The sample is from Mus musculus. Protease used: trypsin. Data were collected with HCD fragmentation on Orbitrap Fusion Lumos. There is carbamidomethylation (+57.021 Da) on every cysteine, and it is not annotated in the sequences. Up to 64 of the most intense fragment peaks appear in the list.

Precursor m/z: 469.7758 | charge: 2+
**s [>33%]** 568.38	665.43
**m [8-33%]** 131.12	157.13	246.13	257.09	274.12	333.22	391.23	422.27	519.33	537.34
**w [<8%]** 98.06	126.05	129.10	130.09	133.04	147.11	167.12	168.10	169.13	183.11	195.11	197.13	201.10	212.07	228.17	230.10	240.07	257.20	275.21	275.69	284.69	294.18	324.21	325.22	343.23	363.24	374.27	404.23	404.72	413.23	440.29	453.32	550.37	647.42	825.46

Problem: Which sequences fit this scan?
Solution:
1. LCPPPVKK, 99%

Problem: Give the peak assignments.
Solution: 129.10 (y1-18), 130.09 (y1-17), 133.04 (imm. C(cam)), 147.11 (y1), 167.12 (int PP-28), 169.13 (int PV-28), 195.11 (int PP), 197.13 (int PV), 228.17 (int VK), 246.13 (a2), 257.20 (y2-18), 274.12 (b2), 275.21 (y2), 284.69 (y5^2), 294.18 (int PPV), 325.22 (int PVK), 333.22 (y6^2), 374.27 (y3), 391.23 (int PPPV), 404.72 (y7-17^2), 413.23 (y7^2), 422.27 (int PPVK), 453.32 (y4-18), 519.33 (int PPPVK), 568.38 (y5), 665.43 (y6), 825.46 (y7)

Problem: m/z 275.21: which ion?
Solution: Peak at m/z 275.21, assigned y2: the last 2 residues (KK), charge 1+.